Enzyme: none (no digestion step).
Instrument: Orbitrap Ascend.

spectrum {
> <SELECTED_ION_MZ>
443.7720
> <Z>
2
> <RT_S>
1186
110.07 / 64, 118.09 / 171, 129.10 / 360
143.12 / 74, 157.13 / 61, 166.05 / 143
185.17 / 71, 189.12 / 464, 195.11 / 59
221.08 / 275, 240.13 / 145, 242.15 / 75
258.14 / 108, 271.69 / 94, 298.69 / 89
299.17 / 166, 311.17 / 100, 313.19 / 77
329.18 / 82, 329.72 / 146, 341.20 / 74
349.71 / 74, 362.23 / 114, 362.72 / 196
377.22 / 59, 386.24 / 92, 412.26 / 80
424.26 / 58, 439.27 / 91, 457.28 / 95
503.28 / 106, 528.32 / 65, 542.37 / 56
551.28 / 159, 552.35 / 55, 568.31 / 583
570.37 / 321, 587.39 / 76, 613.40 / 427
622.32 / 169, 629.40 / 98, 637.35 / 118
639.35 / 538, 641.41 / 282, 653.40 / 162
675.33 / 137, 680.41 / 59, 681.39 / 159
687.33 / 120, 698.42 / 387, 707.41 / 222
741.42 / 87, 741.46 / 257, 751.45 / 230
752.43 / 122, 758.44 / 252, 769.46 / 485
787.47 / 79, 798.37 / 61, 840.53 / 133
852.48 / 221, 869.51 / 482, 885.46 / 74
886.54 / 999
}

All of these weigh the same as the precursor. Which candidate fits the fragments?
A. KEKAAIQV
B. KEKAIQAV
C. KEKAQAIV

Pick B, KEKAIQAV. Matching the b and y ions to the spectrum gives 9 for A, 11 for B and 7 for C.

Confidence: almost certain, 99%
Peak assignments: 886.54: precursor, 769.46: b7, 189.12: y2, 698.42: b6, 570.37: b5, 741.46: a7, 758.44: y7, 751.45: b7-H2O, 118.09: y1, 299.17: y3-H2O, 681.39: b6-NH3, 240.13: b2-H2O, 752.43: b7-NH3, 258.14: b2, 311.17: int. EKA-H2O, 629.40: y6, 457.28: b4, 386.24: b3, 439.27: b4-H2O, 741.42: y7-NH3, 329.18: int. EKA, 412.26: y4-H2O, 313.19: int. AIQ, 341.20: b6-NH3 2+, 349.71: b6 2+, 680.41: b6-H2O, 542.37: a5, 552.35: b5-H2O